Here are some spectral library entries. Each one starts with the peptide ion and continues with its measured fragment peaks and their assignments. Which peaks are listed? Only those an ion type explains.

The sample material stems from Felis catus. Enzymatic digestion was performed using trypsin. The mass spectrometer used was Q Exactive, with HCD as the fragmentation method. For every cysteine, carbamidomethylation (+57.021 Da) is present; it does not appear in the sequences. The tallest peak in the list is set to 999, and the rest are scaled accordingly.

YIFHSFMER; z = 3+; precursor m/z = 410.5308
[806.363,69] = y6
[669.302,376] = y5
[582.271,80] = y4
[477.218,69] = y7++
[468.214,88] = y7-H2O++
[435.204,66] = y3
[403.684,229] = y6++
[394.677,136] = y6-H2O++
[285.135,178] = FH internal
[257.139,70] = FH-CO internal
[249.160,230] = a2
[225.098,36] = HS internal
[175.119,268] = y1
[136.076,999] = imm. Y
[120.081,302] = imm. F
[110.072,291] = imm. H
Estimated confidence: 99%

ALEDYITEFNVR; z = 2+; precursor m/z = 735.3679
[1285.608,222] = y10
[1268.583,24] = y10-NH3
[1267.596,43] = y10-H2O
[1156.564,318] = y9
[1041.535,293] = y8
[878.472,588] = y7
[861.454,29] = y7-NH3
[765.388,999] = y6
[748.369,27] = y6-NH3
[747.374,26] = y6-H2O
[664.342,232] = y5
[592.262,105] = b5
[574.247,19] = b5-H2O
[564.265,96] = a5
[535.299,260] = y4
[521.223,28] = LEDY internal
[493.228,33] = DYIT internal
[429.199,147] = b4
[411.187,38] = b4-H2O
[408.140,98] = EDY internal
[392.182,43] = DYI internal
[390.130,59] = EDY-H2O internal
[388.230,78] = y3
[358.161,88] = LED internal
[314.171,88] = b3
[279.097,47] = DY internal
[277.155,24] = YI internal
[274.187,58] = y2
[251.102,33] = DY-CO internal
[249.160,55] = YI-CO internal
[245.076,137] = ED internal
[243.134,68] = LE internal
[231.098,27] = TE internal
[227.066,49] = ED-H2O internal
[215.140,41] = IT internal
[185.128,556] = b2
[175.119,155] = y1
[157.134,912] = a2
[136.076,213] = imm. Y
[120.081,89] = imm. F
[102.055,45] = imm. E
Estimated confidence: 99%

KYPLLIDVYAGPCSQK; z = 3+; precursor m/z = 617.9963
[1124.495,34] = y10
[1105.621,42] = b9
[942.567,206] = b8
[910.405,177] = y8
[843.497,278] = b7
[747.344,354] = y7
[728.471,43] = b6
[676.308,482] = y6
[615.388,175] = b5
[552.337,81] = PLLID internal
[522.235,37] = y4
[473.185,38] = PCSQ internal
[362.204,101] = y3
[342.201,38] = LID internal
[338.657,79] = y6++
[324.227,122] = PLL internal
[315.112,36] = GPC internal
[310.148,118] = y5++
[292.165,42] = b2
[292.129,35] = YAG internal
[235.108,47] = YA internal
[229.118,103] = ID internal
[211.144,94] = PL internal
[207.113,73] = YA-CO internal
[201.123,35] = ID-CO internal
[183.149,89] = PL-CO internal
[173.092,47] = y3-NH3++
[155.081,37] = GP internal
[147.113,92] = y1
[136.076,999] = imm. Y
[133.043,41] = imm. C(cam)
[130.086,39] = y1-NH3
[129.102,288] = y1-H2O
[101.071,39] = imm. Q
Estimated confidence: 99%

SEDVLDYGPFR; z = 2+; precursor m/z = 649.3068
[1081.531,436] = y9
[966.499,154] = y8
[867.435,685] = y7
[754.351,547] = y6
[639.323,721] = y5
[476.262,354] = y4
[459.237,87] = y4-NH3
[431.177,149] = b4
[419.239,100] = y3
[403.181,187] = a4
[332.108,999] = b3
[314.097,81] = b3-H2O
[245.077,65] = ED internal
[217.082,569] = b2
[215.102,81] = DV internal
[189.087,588] = a2
[187.108,268] = DV-CO internal
[175.119,253] = y1
[155.081,64] = GP internal
[136.076,288] = imm. Y
[120.081,410] = imm. F
[102.055,41] = imm. E
Estimated confidence: 99%

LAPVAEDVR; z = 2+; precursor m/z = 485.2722
[856.448,32] = y8
[785.415,387] = y7
[688.362,368] = y6
[589.294,947] = y5
[518.257,100] = y4
[512.234,209] = PVAED internal
[428.732,14] = y8++
[415.180,13] = VAED internal
[397.209,16] = PVAE internal
[393.211,656] = y7++
[389.216,54] = y3
[316.115,27] = AED internal
[274.187,999] = y2
[268.165,86] = APV internal
[257.161,15] = y2-NH3
[197.128,408] = PV internal
[185.128,140] = b2
[175.119,106] = y1
[169.133,957] = PV-CO internal
[169.098,12] = AP internal
[157.134,278] = a2
Estimated confidence: 99%